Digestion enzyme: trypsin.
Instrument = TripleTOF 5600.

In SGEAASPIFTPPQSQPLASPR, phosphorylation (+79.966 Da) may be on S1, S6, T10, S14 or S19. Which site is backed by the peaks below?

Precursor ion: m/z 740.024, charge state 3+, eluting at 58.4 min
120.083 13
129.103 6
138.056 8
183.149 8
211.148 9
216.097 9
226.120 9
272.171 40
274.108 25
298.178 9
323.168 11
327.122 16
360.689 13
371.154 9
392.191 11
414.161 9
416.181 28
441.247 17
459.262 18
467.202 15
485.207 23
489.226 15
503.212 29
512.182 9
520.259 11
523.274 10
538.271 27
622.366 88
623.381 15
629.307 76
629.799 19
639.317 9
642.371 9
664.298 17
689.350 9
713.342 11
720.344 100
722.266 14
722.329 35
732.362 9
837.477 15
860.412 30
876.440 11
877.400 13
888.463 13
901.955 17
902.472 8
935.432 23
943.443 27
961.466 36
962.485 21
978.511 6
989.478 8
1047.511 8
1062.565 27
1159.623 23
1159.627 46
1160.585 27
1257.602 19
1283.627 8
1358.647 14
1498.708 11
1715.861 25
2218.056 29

y6 at 720.344 and b15 at 1498.708: consistent with S19, not with S14. The ion evidence from y11^2 at 629.307, y6 at 720.344 and b10 at 961.466 matches a modified S19 and not a modification on T10. Supporting ion data: y11^2 at 629.307, y6 at 720.344 and b10 at 961.466. Fit: S19, not S6. The site is S19, and the peptide is written SGEAASPIFTPPQSQPLAS(ph)PR.

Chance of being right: 99%
Assigned peaks: 272.171 [y2] | 720.344 [y6] | 935.432 [y8] | 1257.602 [y11] | 629.307 [y11^2] | 1358.647 [y12] | 1715.861 [y15] | 901.955 [y16^2] | 274.108 [b3] | 416.181 [b5] | 503.212 [b6] | 713.342 [b8] | 860.412 [b9] | 961.466 [b10] | 1283.627 [b13] | 1498.708 [b15] | 622.366 [y6-H3PO4] | 1062.565 [y10-H3PO4] | 1159.623 [y11-H3PO4] | 888.463 [y17-H3PO4^2] | 485.207 [b6-H2O] | 943.443 [b10-H2O] | 2218.056 [precursor] | 216.097 [int. QS] | 226.120 [int. PQ] | 298.178 [int. SPI] | 459.262 [int. PIFT] | 120.083 [imm. F]